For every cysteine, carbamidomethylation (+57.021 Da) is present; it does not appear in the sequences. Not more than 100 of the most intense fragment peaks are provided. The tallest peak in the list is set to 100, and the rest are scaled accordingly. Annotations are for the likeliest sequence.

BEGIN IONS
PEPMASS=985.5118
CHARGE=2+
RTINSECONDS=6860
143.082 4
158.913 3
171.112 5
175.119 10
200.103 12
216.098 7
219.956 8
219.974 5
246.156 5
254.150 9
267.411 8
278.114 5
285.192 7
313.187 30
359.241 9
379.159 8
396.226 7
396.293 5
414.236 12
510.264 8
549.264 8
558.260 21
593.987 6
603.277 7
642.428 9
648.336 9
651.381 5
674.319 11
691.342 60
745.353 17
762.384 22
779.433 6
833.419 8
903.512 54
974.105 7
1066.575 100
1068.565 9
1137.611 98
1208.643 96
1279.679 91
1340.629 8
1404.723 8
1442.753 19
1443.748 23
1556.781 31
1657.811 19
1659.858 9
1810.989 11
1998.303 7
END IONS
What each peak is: b1+ (143.08); int(GL) (171.11); y1+ (175.12); b2+ (200.10); int(TN) (216.10); y2+ (246.16); int(NY) (278.11); a3+ (285.19); b3+ (313.19); y3+ (359.24); int(TNY) (379.16); b4-H2O+ (396.23); b4+ (414.24); b5-H2O+ (510.26); y6+ (642.43); b6-NH3+ (674.32); b6+ (691.34); b7-NH3+ (745.35); b7+ (762.38); b8+ (833.42); y8+ (903.51); y9+ (1066.58); y10+ (1137.61); y11+ (1208.64); y12+ (1279.68); y13+ (1442.75); y13+ isotope (1443.75); y14+ (1556.78)
Suggested sequence: [Carbamyl]-VGLTNYAAAYCTGLLLAR (prob. 99%)
Mods: carbamylation on the N-terminus | Bond coverage: 14 of 17 | Protein match: Large ribosomal subunit protein uL18 (RPL5, P46777) | Taxon: Homo sapiens | Residues whose order the peaks leave open: C11-T12, G13-L15

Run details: Source organism: Homo sapiens. Sample conditions: strain: NB4; material: cells; medium: RPMI-1640; method: label-free nanoLC-MS/MS, Q Exactive, Top10 HCD. Protein digestion was performed with trypsin. How were the ions fragmented? By HCD.